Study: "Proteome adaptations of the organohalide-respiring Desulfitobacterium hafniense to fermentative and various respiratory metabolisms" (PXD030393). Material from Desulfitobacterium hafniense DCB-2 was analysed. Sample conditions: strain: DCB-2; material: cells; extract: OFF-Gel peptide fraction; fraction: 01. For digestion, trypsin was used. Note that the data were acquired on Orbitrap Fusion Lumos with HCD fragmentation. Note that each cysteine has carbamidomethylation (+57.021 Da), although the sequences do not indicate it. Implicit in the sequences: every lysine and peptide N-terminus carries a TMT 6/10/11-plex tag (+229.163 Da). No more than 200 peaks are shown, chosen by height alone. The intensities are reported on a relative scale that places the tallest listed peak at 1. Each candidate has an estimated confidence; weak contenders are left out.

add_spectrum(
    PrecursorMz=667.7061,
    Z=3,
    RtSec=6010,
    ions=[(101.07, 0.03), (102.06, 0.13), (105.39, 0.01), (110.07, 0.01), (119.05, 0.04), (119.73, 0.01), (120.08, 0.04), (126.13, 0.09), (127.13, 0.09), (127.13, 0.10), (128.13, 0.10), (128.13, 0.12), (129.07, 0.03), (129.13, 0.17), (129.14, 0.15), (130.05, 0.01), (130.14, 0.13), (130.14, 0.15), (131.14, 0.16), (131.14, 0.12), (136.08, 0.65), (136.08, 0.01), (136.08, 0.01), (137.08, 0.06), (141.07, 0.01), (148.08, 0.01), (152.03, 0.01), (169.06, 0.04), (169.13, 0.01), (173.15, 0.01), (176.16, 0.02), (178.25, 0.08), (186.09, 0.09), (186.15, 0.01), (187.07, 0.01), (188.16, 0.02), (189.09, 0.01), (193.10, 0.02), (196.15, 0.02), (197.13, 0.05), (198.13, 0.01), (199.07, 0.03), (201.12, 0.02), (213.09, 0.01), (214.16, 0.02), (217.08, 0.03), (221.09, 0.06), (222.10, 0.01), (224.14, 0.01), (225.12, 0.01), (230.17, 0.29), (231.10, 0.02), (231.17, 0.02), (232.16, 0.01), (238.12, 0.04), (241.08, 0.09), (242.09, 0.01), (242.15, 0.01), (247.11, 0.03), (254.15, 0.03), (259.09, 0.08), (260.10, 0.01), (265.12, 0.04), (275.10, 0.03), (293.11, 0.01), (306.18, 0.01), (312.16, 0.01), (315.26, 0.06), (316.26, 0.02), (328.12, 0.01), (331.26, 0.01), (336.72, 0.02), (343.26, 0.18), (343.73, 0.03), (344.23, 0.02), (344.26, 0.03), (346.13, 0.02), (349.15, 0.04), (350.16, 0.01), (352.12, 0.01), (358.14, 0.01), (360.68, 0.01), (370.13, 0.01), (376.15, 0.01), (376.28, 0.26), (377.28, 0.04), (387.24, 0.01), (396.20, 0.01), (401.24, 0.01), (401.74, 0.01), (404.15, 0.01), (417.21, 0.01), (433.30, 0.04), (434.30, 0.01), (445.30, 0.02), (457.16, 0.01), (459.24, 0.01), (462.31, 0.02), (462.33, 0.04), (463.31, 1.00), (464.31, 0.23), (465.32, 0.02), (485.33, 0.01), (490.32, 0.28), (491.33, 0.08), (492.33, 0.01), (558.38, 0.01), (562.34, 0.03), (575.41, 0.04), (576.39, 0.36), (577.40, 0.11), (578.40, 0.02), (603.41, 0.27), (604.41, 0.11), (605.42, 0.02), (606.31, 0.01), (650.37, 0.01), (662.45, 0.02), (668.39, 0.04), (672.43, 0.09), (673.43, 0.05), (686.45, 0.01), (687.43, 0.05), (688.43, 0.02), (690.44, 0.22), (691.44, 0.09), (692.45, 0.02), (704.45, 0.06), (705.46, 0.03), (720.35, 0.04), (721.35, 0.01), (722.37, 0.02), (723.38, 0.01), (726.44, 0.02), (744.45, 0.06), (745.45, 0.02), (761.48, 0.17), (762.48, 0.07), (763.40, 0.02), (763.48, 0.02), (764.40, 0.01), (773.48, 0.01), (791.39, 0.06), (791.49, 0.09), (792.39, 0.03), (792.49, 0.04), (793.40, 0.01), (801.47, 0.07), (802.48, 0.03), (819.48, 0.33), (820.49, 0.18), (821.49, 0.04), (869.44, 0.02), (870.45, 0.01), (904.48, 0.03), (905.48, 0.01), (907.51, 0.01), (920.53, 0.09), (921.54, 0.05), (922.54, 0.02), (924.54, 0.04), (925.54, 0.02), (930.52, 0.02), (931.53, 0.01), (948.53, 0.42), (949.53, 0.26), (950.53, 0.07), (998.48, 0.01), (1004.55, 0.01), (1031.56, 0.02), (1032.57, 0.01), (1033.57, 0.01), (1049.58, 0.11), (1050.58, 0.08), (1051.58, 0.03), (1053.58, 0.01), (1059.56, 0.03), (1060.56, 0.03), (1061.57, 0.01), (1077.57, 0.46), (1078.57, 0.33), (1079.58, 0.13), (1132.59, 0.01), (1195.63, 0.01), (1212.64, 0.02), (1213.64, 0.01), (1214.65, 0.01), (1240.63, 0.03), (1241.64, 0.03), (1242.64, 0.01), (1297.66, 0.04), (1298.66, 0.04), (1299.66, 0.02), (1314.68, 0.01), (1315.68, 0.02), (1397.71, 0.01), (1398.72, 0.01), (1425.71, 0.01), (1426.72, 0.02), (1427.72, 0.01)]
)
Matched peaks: [(376.28, "y(1) +K"), (463.31, "y(2) +S"), (232.16, "y(2)++"), (576.39, "y(3) +I"), (704.45, "y(4) +Q"), (761.48, "y(5) +G"), (924.54, "y(6) +Y"), (1053.58, "y(7) +E"), (343.26, "b(1) +L"), (490.32, "b(2) +F"), (603.41, "b(3) +L"), (690.44, "b(4) +S"), (819.48, "b(5) +E"), (948.53, "b(6) +E"), (1077.57, "b(7) +E"), (1240.63, "b(8) +Y"), (1297.66, "b(9) +G"), (1425.71, "b(10) +Q"), (445.30, "y(2)-H2O"), (558.38, "y(3)-H2O"), (686.45, "y(4)-H2O"), (687.43, "y(4)-NH3"), (343.73, "y(4)-H2O++"), (744.45, "y(5)-NH3"), (907.51, "y(6)-NH3"), (672.43, "b(4)-H2O"), (801.47, "b(5)-H2O"), (930.52, "b(6)-H2O"), (1059.56, "b(7)-H2O"), (315.26, "a(1)"), (462.33, "a(2)"), (575.41, "a(3)"), (662.45, "a(4)"), (791.49, "a(5)"), (920.53, "a(6)"), (1049.58, "a(7)"), (1212.64, "a(8)"), (1397.71, "a(10)"), (186.09, "int. GQ"), (189.09, "int. SE-CO"), (193.10, "int. YG-CO"), (199.07, "int. SE-H2O"), (201.12, "int. LS"), (214.16, "int. QI-CO"), (217.08, "int. SE"), (221.09, "int. YG"), (231.10, "int. EE-CO"), (241.08, "int. EE-H2O"), (242.15, "int. QI"), (259.09, "int. EE"), (265.12, "int. EY-CO"), (275.10, "int. EY-H2O"), (293.11, "int. EY"), (328.12, "int. SEE-H2O"), (346.13, "int. SEE"), (349.15, "int. YGQ"), (101.07, "Q immonium"), (102.06, "E immonium"), (120.08, "F immonium"), (136.08, "Y immonium"), (230.17, "cleaved tag"), (126.13, "reporter"), (127.13, "reporter"), (127.13, "reporter"), (128.13, "reporter"), (128.13, "reporter"), (129.13, "reporter"), (129.14, "reporter"), (130.14, "reporter"), (130.14, "reporter"), (131.14, "reporter"), (131.14, "reporter"), (137.08, "Y immonium isotope"), (222.10, "int. YG isotope"), (231.17, "cleaved tag isotope"), (242.09, "int. EE-H2O isotope"), (260.10, "int. EE isotope"), (316.26, "a(1) isotope"), (344.23, "y(4)-H2O++ isotope"), (344.26, "b(1) isotope"), (350.16, "int. YGQ isotope"), (377.28, "y(1) isotope"), (464.31, "y(2) isotope"), (465.32, "y(2) 2nd isotope"), (491.33, "b(2) isotope"), (492.33, "b(2) 2nd isotope"), (577.40, "y(3) isotope"), (578.40, "y(3) 2nd isotope"), (604.41, "b(3) isotope"), (605.42, "b(3) 2nd isotope"), (673.43, "b(4)-H2O isotope"), (688.43, "y(4)-NH3 isotope"), (691.44, "b(4) isotope"), (692.45, "b(4) 2nd isotope"), (705.46, "y(4) isotope"), (745.45, "y(5)-NH3 isotope"), (762.48, "y(5) isotope"), (763.48, "y(5) 2nd isotope"), (792.49, "a(5) isotope"), (802.48, "b(5)-H2O isotope"), (820.49, "b(5) isotope"), (821.49, "b(5) 2nd isotope"), (921.54, "a(6) isotope"), (922.54, "a(6) 2nd isotope"), (925.54, "y(6) isotope"), (931.53, "b(6)-H2O isotope"), (949.53, "b(6) isotope"), (950.53, "b(6) 2nd isotope"), (1050.58, "a(7) isotope"), (1051.58, "a(7) 2nd isotope"), (1060.56, "b(7)-H2O isotope"), (1061.57, "b(7)-H2O 2nd isotope"), (1078.57, "b(7) isotope"), (1079.58, "b(7) 2nd isotope"), (1213.64, "a(8) isotope"), (1214.65, "a(8) 2nd isotope"), (1241.64, "b(8) isotope"), (1242.64, "b(8) 2nd isotope"), (1298.66, "b(9) isotope"), (1299.66, "b(9) 2nd isotope"), (1398.72, "a(10) isotope"), (1426.72, "b(10) isotope"), (1427.72, "b(10) 2nd isotope")]
Suggested sequence: LFLSEEEYGQISK
Confidence: 99%
Alternative assignments: nothing close
Modified residues: only the fixed ones
Molecular formula: C86[13C]8H147N17[15N]2O28
Calculated monoisotopic mass: 2000.0872 Da
Error: +4.6 ppm
Explained intensity: 89%
Cleavages seen: 12 of 12
Species: Desulfitobacterium hafniense
Precursor neutral mass: 2000.096 Da
Stretches of unproven order: none